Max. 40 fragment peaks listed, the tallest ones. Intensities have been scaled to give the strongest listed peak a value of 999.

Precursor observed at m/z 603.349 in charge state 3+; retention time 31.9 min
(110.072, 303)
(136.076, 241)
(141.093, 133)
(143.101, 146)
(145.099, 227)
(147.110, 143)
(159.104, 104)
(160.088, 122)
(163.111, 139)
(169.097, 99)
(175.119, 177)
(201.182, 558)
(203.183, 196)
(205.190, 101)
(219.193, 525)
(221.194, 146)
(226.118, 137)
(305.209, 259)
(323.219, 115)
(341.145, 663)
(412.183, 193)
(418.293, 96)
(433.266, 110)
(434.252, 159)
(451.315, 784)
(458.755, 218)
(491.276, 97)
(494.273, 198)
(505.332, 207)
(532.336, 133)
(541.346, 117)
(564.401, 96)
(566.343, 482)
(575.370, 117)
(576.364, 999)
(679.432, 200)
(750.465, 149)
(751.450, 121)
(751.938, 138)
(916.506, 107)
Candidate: [+304.2054]-SIAPQDAAAIDK[+304.2054]
Confidence: firm, 99%
Lower-ranked matches: none close
PTMs: an iTRAQ 8-plex tag on the N-terminus and an iTRAQ 8-plex tag on K12; Calculated mass: 1807.0301 Da; From protein: Putative 4.1 G protein (C7M84_020621, A0A3R7QAA8); Protein positions: 522-533; Species: Penaeus vannamei; Observed mass: 1807.025 Da; Residues whose order the peaks leave open: S1-I2, P4-D6
Peak labels:
(110.072, 303) <?>
(136.076, 241) <?>
(141.093, 133) <?>
(143.101, 146) <?>
(145.099, 227) <?>
(147.110, 143) <?>
(159.104, 104) <?>
(160.088, 122) <?>
(163.111, 139) <?>
(169.097, 99) <?>
(175.119, 177) <?>
(201.182, 558) <?>
(203.183, 196) <?>
(205.190, 101) <?>
(219.193, 525) <?>
(221.194, 146) <?>
(226.118, 137) <?>
(305.209, 259) <?>
(323.219, 115) <?>
(341.145, 663) <int. PQD>
(412.183, 193) <int. APQD>
(418.293, 96) <?>
(433.266, 110) <?>
(434.252, 159) <?>
(451.315, 784) <y1>
(458.755, 218) <?>
(491.276, 97) <?>
(494.273, 198) <?>
(505.332, 207) <b2>
(532.336, 133) <?>
(541.346, 117) <?>
(564.401, 96) <?>
(566.343, 482) <y2>
(575.370, 117) <?>
(576.364, 999) <b3>
(679.432, 200) <y3>
(750.465, 149) <y4>
(751.450, 121) <?>
(751.938, 138) <?>
(916.506, 107) <b6>

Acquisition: The material is from Penaeus vannamei. The sample: material: hepatopancreas; treatment: white spot syndrome virus infection; time: 12 h post infection. The digesting enzyme was trypsin. These spectra were measured on Q Exactive HF.